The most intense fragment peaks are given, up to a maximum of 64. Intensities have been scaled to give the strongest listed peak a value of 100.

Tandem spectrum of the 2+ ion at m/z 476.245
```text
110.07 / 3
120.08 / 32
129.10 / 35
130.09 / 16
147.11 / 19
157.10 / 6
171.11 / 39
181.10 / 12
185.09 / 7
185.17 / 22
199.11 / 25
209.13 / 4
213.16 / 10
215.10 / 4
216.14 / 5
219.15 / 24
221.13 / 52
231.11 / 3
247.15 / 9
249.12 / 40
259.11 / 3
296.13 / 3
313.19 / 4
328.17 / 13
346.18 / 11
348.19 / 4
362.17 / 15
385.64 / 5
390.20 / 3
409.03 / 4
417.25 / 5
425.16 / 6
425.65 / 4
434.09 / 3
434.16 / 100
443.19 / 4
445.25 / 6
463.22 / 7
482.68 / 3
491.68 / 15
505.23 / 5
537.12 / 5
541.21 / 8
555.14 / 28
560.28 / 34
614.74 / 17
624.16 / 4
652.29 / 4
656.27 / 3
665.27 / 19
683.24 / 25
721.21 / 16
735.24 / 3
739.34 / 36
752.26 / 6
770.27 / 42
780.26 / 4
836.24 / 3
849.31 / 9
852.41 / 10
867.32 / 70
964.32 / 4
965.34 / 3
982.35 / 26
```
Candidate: VLSFDQDK [high, 99%]
Modifications: none; Cleavages seen: 6 of 7; Protein: Small ribosomal subunit protein bS1 (C3Y92_01540, A0A4P6HG13); Precursor neutral mass: 950.475 Da
Labelled peaks:
147.11,y(1)
390.20,y(3)
505.23,y(4)
652.29,y(5)
852.41,y(7)
213.16,b(2)
129.10,y(1)-H2O
130.09,y(1)-NH3
185.17,a(2)
120.08,immonium F

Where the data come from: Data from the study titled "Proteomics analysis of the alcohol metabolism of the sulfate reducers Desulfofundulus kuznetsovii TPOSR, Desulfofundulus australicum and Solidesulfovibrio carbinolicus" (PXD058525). Experimental condition: material: cells; genotype: wild type; treatment: electron donor: methanol; dose: 20 mM; medium: sulfate basal medium with cobalt and vitamin B12; time: mid-exponential phase. The proteins had been digested by trypsin. The peptide ions were fragmented by HCD; the mass spectrometer was Orbitrap Exploris 480.